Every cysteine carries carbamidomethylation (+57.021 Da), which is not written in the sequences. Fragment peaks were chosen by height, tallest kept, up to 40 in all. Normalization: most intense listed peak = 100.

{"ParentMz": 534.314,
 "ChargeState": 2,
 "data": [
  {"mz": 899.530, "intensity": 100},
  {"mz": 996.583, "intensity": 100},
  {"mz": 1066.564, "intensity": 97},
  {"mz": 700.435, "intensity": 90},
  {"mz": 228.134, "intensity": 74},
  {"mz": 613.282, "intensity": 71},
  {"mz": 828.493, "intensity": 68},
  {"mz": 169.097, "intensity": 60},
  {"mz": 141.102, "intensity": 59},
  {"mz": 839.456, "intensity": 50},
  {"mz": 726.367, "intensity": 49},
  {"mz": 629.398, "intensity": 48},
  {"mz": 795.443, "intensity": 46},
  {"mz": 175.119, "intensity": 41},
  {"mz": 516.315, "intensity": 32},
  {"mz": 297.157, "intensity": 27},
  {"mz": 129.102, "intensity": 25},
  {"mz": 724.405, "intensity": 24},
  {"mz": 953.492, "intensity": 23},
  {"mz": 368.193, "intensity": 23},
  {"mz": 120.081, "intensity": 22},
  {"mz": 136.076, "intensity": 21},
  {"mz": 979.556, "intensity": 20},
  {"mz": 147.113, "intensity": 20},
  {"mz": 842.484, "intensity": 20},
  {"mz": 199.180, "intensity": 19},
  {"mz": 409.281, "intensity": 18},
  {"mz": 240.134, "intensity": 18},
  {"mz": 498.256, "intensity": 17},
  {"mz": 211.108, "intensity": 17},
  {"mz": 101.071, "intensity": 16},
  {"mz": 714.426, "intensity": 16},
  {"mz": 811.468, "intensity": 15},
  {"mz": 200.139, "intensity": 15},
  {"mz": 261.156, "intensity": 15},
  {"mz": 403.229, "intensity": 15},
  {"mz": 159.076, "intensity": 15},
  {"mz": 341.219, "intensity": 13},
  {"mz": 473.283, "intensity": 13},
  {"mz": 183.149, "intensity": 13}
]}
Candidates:
1. APAQALLIDR (very high, 99%)
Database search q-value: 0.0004 | Observed mass: 1066.613 Da | Order not fixed by the main ion series: I8-D9
Assigned peaks: 899.530 -> y8, 996.583 -> y9, 700.435 -> y6, 828.493 -> y7, 169.097 -> b2, 141.102 -> a2, 629.398 -> y5, 175.119 -> y1, 516.315 -> y4, 297.157 -> int(PAQ), 368.193 -> b4, 979.556 -> y9-NH3, 240.134 -> b3, 101.071 -> immonium Q, 811.468 -> y7-NH3, 403.229 -> y3

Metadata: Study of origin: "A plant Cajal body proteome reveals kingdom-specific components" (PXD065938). Sample source (organism): Nicotiana benthamiana. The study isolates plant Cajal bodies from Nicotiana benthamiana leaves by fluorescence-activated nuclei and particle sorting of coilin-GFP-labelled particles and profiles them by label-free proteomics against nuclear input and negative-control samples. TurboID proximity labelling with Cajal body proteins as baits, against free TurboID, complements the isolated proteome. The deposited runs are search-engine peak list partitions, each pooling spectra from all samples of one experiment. Experimental condition: material: leaf nuclear fractions and isolated Cajal bodies; extract: fluorescence-activated sorted nuclei and particles, crosslink reversed; method: label-free, Orbitrap Exploris 480, top20 HCD; pooled peak list. The proteins had been digested by trypsin. The peak lists were processed by MaxQuant, which moves fragments of known charge to their 1+ m/z.